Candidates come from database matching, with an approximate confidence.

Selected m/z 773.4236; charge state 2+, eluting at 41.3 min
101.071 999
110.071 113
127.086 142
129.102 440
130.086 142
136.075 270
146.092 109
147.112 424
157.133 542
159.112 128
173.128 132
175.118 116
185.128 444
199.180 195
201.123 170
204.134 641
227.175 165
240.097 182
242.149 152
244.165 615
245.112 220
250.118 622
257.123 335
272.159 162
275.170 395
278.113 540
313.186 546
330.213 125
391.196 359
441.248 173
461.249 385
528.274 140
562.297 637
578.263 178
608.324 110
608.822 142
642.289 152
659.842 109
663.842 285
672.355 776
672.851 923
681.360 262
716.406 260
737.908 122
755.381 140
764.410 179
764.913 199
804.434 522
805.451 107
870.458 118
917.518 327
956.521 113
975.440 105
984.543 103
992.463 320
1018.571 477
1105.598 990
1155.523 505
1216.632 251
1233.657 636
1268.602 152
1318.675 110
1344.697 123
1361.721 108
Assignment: ALQQSTLK[GG]TWAGK, probability 99%
Modified residues: a diglycine remnant of ubiquitin on K8
Precursor error: +1.0 ppm
Matched intensity: 64%
Cleavages seen: 12 of 12
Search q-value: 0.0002
Measured neutral mass: 1544.833 Da
Labelled peaks:
101.071,imm Q
129.102,y1-H2O+
130.086,y1-NH3+
147.112,y1+
157.133,a2+
185.128,b2+
204.134,y2+
242.149,int(LQ)
257.123,int(QQ)
275.170,y3+
313.186,b3+
441.248,b4+
461.249,y4+
528.274,b5+
562.297,y5+
608.324,y10-H2O++
608.822,y10-NH3++
672.355,y11-H2O++
672.851,y11-NH3++
681.360,y11++
737.908,y12++
764.410,precursor-H2O++
764.913,precursor-NH3++
804.434,y6+
917.518,y7+
984.543,b8+
1018.571,y8+
1105.598,y9+
1216.632,y10-NH3+
1233.657,y10+
1344.697,y11-NH3+
1361.721,y11+

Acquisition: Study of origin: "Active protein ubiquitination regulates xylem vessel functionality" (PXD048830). Species of origin: Arabidopsis thaliana. Recorded for this sample: material: seedling; treatment: dexamethasone (DEX); dose: 10 uM; time: 6 h; medium: Murashige and Skoog medium; extract: ubiquitin remnant (K-ε-GG) peptide immunoprecipitation. The proteins were cleaved with trypsin. Instrument used: Q Exactive Plus. Fragmentation used: HCD.